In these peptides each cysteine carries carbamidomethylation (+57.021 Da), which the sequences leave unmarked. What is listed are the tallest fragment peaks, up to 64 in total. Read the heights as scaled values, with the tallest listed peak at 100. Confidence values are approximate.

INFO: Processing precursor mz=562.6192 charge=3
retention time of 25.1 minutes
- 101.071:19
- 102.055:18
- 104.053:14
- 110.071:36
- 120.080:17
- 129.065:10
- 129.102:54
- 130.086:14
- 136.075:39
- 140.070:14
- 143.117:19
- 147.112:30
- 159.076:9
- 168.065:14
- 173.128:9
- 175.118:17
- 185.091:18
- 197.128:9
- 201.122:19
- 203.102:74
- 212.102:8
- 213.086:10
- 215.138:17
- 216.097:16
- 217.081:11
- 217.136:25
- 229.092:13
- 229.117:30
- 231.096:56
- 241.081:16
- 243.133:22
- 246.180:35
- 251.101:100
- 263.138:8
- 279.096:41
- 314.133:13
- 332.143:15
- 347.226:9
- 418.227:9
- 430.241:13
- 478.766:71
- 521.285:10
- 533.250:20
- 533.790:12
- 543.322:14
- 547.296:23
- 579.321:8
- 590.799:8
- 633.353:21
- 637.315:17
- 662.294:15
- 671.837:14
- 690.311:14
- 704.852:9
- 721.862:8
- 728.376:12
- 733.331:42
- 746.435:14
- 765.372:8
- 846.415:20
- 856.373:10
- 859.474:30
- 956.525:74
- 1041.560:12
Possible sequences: {"TEIEEQPPSKPFQR": "good"}
Calculated monoisotopic mass: 1684.8420 Da; Mass error: -3.7 ppm; Precursor neutral mass: 1684.836 Da; Order not fixed by the main ion series: T1-E2, E4-Q6, P8-K10, P11-Q13
Annotation:
- 101.071:19 = imm Q
- 102.055:18 = imm E
- 104.053:14 = ?
- 110.071:36 = ?
- 120.080:17 = imm F
- 129.065:10 = ?
- 129.102:54 = ?
- 130.086:14 = ?
- 136.075:39 = ?
- 140.070:14 = ?
- 143.117:19 = ?
- 147.112:30 = ?
- 159.076:9 = ?
- 168.065:14 = ?
- 173.128:9 = ?
- 175.118:17 = y1
- 185.091:18 = ?
- 197.128:9 = ?
- 201.122:19 = ?
- 203.102:74 = a2
- 212.102:8 = ?
- 213.086:10 = b2-H2O
- 215.138:17 = ?
- 216.097:16 = ?
- 217.081:11 = ?
- 217.136:25 = ?
- 229.092:13 = ?
- 229.117:30 = ?
- 231.096:56 = b2
- 241.081:16 = ?
- 243.133:22 = ?
- 246.180:35 = ?
- 251.101:100 = ?
- 263.138:8 = ?
- 279.096:41 = ?
- 314.133:13 = ?
- 332.143:15 = ?
- 347.226:9 = ?
- 418.227:9 = ?
- 430.241:13 = y7²⁺
- 478.766:71 = y8²⁺
- 521.285:10 = ?
- 533.250:20 = ?
- 533.790:12 = y9-H2O²⁺
- 543.322:14 = ?
- 547.296:23 = y4
- 579.321:8 = ?
- 590.799:8 = ?
- 633.353:21 = ?
- 637.315:17 = ?
- 662.294:15 = ?
- 671.837:14 = y11²⁺
- 690.311:14 = ?
- 704.852:9 = ?
- 721.862:8 = ?
- 728.376:12 = y12²⁺
- 733.331:42 = ?
- 746.435:14 = ?
- 765.372:8 = ?
- 846.415:20 = ?
- 856.373:10 = ?
- 859.474:30 = y7
- 956.525:74 = y8
- 1041.560:12 = ?

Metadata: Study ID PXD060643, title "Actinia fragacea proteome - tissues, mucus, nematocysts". Sample source (organism): Actinia fragacea. Conditions of this sample: extract: SDT buffer protein extract, trypsin digest. The sample was digested using trypsin. Which instrument and fragmentation? Q Exactive HF and HCD.